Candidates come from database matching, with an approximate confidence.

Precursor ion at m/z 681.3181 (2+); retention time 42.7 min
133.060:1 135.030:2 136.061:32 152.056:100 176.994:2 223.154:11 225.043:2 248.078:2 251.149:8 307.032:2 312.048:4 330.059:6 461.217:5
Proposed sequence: HIEALLGS[+79.9663]PC[+57.0215]GK - tentative
Measured neutral mass: 1360.622 Da
Peak assignments:
133.060 1 unknown
135.030 2 unknown
136.061 32 unknown
152.056 100 unknown
176.994 2 unknown
223.154 11 a2
225.043 2 unknown
248.078 2 unknown
251.149 8 b2
307.032 2 unknown
312.048 4 unknown
330.059 6 unknown
461.217 5 y4

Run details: Source organism: Homo sapiens. Proteomic and phosphoproteomic profiling of a panel of AML, esophageal and hepatocellular carcinoma cell lines, each grown in three independent cultures, to train a machine learning model that ranks anti-cancer drugs by efficacy. Runs are basal profiles without drug treatment. Enzyme: trypsin. Instrument used: Q Exactive Plus.